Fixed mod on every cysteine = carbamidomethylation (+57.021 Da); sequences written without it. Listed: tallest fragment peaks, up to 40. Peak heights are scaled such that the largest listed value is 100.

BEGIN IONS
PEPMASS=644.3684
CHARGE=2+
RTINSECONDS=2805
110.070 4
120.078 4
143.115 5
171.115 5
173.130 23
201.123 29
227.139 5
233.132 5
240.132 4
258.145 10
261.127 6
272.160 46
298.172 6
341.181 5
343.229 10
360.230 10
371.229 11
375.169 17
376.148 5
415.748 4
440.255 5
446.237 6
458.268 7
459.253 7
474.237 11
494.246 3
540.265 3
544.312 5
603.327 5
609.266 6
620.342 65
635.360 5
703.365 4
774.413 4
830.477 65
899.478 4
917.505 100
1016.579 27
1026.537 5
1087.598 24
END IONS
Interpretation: SIAVSPLPYNVK
How sure: 0.99
Modified residues: none
Molecular formula: C60H98N14O17
Calculated monoisotopic mass: 1286.7234 Da
Error: -0.9 ppm
Matched intensity: 83%
Cleavages seen: 6 of 11
Stretches of unproven order: S1-I2, P6-L7, P8-Y9, N10-K12
Peak identities: int. AV 171.115, a2 173.130, b2 201.123, int. AVS 258.145, b3 272.160, y3 360.230, b4 371.229, int. PYN 375.169, y7 2+ 415.748, b5-H2O 440.255, b5 458.268, y8 2+ 459.253, int. PYNV 474.237, y10 2+ 544.312, y5 620.342, precursor-H2O 2+ 635.360, y7 830.477, y8 917.505, y9 1016.579, y10 1087.598

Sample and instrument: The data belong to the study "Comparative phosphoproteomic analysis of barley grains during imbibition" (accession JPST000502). Conditions of this sample: organism: Hordeum vulgare; strain: Golden Promise; material: embryo; extract: phosphopeptide enrichment (HAMMOC, titania). Digestion: trypsin. MS/MS acquired on TripleTOF 5600.